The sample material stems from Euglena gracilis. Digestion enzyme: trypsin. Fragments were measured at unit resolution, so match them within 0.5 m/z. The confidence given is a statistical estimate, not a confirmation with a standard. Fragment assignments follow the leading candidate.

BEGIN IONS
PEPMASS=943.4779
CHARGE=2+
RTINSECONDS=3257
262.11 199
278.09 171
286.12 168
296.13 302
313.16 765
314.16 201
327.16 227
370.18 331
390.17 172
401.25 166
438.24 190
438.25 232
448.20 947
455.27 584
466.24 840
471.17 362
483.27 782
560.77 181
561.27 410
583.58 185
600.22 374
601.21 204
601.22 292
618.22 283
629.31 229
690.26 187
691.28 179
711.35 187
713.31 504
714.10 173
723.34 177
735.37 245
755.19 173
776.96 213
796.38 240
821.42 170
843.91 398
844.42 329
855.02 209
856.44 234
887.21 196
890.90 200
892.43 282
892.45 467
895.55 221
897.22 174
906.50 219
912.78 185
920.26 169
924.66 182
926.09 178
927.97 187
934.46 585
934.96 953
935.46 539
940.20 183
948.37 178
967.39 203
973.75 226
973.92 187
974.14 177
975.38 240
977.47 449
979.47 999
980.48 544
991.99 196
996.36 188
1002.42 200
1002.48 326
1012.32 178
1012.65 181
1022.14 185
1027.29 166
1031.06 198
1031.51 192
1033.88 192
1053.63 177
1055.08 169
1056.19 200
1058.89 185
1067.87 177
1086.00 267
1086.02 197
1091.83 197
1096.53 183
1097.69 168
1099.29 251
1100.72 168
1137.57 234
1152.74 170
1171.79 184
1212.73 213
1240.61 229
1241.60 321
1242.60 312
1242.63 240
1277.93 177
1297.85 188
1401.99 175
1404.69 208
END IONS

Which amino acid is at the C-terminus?
Lysine, written K.

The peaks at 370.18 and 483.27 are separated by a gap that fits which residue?
A residue mass of 113.08, that of leucine or isoleucine (L/I), matches the observed gap of 113.09.

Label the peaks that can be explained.
262.11 y2; 448.20 y3; 561.27 y4; 892.45 y7; 979.47 y8; 1240.61 y10; 843.91 y14^2; 313.16 b3; 370.18 b4; 483.27 b5; 296.13 b3-NH3; 466.24 b5-NH3; 629.31 b6-NH3; 977.47 b9-NH3; 455.27 a5; 934.46 prec-H2O^2; 980.48 y8 iso1

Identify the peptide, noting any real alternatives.
QALGLYNFSPSFIWDK (very high, 99%)

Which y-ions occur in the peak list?
y2, y3, y4, y7, y8, y10 and y14.

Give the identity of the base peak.
m/z 979.47, ion y8, the last 8 residues (SPSFIWDK), charge 1+.

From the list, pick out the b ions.
b3, b4 and b5.